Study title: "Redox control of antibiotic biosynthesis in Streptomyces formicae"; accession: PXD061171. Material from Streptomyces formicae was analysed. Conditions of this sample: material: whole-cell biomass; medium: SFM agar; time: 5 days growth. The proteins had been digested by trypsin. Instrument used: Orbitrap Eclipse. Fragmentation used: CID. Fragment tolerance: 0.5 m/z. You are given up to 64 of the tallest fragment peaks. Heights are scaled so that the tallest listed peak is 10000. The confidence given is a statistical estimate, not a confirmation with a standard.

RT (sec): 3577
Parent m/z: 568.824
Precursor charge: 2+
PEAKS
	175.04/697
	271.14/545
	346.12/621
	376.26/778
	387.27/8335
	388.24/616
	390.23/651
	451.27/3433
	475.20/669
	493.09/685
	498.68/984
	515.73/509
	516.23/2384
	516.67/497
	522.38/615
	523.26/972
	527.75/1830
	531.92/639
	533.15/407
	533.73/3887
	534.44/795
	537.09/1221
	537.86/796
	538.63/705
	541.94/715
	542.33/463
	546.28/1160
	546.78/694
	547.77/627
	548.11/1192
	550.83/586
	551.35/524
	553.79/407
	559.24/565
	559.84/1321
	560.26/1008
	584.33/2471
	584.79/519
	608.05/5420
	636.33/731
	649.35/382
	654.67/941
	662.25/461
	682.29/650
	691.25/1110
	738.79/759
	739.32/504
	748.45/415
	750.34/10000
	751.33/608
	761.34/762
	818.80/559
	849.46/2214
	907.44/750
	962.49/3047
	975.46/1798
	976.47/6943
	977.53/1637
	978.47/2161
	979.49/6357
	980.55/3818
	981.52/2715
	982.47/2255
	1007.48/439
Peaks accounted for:
ion	m/z
b(4)	750.34
y(3)	387.27
b(6)	962.49
b(5)	849.46
p-H2O(2+)	559.84
b(1)	376.26
y(6)	761.34
y(1)	175.04
b(2)	475.20
y(3) 13C	388.24
b(4) 13C	751.33
y(2)-NH3	271.14
y(5)	662.25
Best match: (tmtpro)-AVC(cam)DVLR (highly likely, 90%)
Modified residues: a TMTpro tag on the N-terminus and carbamidomethylation on C3
Molecular formula: C42[13C]7H86N12[15N]2O14S
Monoisotopic mass: 1135.6344 Da
Bond coverage: 5 of 6
Measured neutral mass: 1135.633 Da
Order taken from the database: C3-D4